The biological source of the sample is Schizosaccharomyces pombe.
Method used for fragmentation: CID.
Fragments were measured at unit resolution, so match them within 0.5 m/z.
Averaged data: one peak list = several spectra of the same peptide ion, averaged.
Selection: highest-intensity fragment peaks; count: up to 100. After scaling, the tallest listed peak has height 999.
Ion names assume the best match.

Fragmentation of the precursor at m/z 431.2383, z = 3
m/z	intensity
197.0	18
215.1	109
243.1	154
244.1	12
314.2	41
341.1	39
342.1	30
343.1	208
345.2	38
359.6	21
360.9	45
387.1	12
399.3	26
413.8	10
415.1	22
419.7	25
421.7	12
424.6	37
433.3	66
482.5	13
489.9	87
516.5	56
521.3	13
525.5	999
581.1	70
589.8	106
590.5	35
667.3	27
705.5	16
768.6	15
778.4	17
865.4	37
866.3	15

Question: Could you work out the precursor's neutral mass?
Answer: 1290.693 Da, which is the difference m/z − 1.00728 multiplied by 3.

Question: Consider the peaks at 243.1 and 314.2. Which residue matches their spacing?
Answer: The gap amounts to 71.1; the matching residue is alanine (A) at residue mass 71.0.

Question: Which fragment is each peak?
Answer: 345.2 y3 +PTK; 667.3 y6 +NAH; 865.4 y8 +PT; 433.3 y8(2+); 489.9 y9(2+) +L; 525.5 y10(2+) +A; 589.8 y11(2+) +E; 243.1 b2 +IE; 314.2 b3 +A; 215.1 a2; 399.3 a4; 866.3 y8 M+1

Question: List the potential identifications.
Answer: IEALPTNAHPTK
Match probability: 0.99
Lower-ranked matches: n/a

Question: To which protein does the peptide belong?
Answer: Small ribosomal subunit protein uS14m (mrp2, O42859), residues 52 to 63.

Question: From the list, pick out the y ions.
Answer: y3, y6, y8, y9, y10 and y11.

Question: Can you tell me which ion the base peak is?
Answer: m/z 525.5 is identified as y10(2+), representing the last 10 residues (ALPTNAHPTK), charge 2+.

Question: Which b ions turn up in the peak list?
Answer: b2 and b3.